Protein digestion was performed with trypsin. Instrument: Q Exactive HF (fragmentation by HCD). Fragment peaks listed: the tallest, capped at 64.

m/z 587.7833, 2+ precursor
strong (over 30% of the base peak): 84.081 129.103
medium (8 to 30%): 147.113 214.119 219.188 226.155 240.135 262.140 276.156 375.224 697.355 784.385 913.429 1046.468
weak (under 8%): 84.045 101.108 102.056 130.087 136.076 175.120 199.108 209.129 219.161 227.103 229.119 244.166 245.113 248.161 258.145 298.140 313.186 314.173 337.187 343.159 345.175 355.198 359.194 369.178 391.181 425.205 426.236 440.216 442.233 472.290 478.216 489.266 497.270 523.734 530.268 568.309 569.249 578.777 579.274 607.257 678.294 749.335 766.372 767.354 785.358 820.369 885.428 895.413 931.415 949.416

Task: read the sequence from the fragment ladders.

Neutral mass 1173.552 Da (precursor m/z 587.7833, 2+).

Start at 19.018 (water plus a proton) and follow the y series from the C-terminus:
y2 262.140: +243.122 = possibly D + K, or R + S
y3 391.181: +129.041 = E
y4 478.216: +87.035 = S
y5 607.257: +129.041 = E
y6 678.294: +71.037 = A
y7 749.335: +71.041 = A
y8 820.369: +71.034 = A
y9 949.416: +129.047 = E
y10 1046.468: +97.052 = P
From the last y ion to the whole peptide (MH+): 128.09 = K

b fragments, read from the N-terminus, starting with one proton (1.007):
b2 226.155: +225.148 = possibly K + P
b3 355.198: +129.043 = E
b4 426.236: +71.038 = A
b5 497.270: +71.034 = A
b6 568.309: +71.039 = A
b7 697.355: +129.046 = E
b8 784.385: +87.030 = S
b9 913.429: +129.044 = E
Gap between the last b ion and the whole peptide (MH+, less water): 243.12 = possibly D + K, or G + W, or R + S

The steps fix KPEAAAESE(243.122 Da), where a mass stands for residues that they leave open.

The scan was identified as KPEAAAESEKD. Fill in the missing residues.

243.122 = KD (calculated 243.122)
Calculated mass 1173.551 Da; observed 1173.552 Da.

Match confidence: 0.99
Explained peaks: {"y2": 262.140, "y3": 391.181, "y4": 478.216, "y5": 607.257, "y6": 678.294, "y7": 749.335, "y8": 820.369, "y9": 949.416, "y10": 1046.468, "y10²⁺": 523.734, "b2": 226.155, "b3": 355.198, "b4": 426.236, "b5": 497.270, "b6": 568.309, "b7": 697.355, "b8": 784.385, "b9": 913.429, "y2-NH3": 245.113, "b2-NH3": 209.129, "b3-H2O": 337.187, "b5-H2O²⁺": 240.135, "b8-H2O": 766.372, "b8-NH3": 767.354, "b9-H2O": 895.413, "a1": 101.108, "a9": 885.428, "p-H2O²⁺": 578.777, "p-NH3²⁺": 579.274, "int AAA": 214.119, "int PEA": 298.140, "int EAAA": 343.159, "int SEK": 345.175, "int PEAA": 369.178, "int PEAAA": 440.216, "imm(E-H2O)": 84.045, "imm(K-NH3)": 84.081, "imm(E)": 102.056}